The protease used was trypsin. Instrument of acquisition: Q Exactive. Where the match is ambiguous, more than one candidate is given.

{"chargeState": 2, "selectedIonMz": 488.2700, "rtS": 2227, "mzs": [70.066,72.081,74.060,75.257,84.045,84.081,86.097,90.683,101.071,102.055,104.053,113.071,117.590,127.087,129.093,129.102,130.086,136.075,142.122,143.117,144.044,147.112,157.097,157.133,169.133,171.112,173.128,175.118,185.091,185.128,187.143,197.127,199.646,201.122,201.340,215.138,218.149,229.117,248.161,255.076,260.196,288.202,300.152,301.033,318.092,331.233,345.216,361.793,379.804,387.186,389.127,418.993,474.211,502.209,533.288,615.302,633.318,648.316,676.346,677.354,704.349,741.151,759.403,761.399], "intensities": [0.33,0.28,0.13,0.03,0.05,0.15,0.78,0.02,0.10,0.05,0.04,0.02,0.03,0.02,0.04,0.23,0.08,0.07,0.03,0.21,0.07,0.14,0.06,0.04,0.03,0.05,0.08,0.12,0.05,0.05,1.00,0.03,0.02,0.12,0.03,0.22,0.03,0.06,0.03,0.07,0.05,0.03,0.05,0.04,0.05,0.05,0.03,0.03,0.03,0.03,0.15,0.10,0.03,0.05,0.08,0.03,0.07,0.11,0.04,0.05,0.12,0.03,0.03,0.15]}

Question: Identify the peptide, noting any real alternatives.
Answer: TLIDSDAIK, 0.99

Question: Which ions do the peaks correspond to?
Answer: 74.060 [a1]; 84.081 [imm(K-NH3)]; 86.097 [imm(L/I)]; 129.102 [y1-H2O]; 130.086 [y1-NH3]; 147.112 [y1]; 157.133 [AI-CO internal]; 185.128 [AI internal]; 187.143 [a2]; 197.127 [b2-H2O]; 201.122 [ID-CO internal]; 215.138 [b2]; 229.117 [ID internal]; 260.196 [y2]; 300.152 [DAI internal]; 318.092 [DSD internal]; 331.233 [y3]; 387.186 [SDAI internal]; 389.127 [DSDA internal]; 533.288 [y5]; 648.316 [y6]; 761.399 [y7]

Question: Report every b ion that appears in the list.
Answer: b2.

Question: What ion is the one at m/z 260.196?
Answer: Ion y2 is the peak at m/z 260.196: the last 2 residues (IK), charge 1+.

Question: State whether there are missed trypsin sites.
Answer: The peptide contains none.

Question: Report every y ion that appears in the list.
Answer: y1, y2, y3, y5, y6 and y7.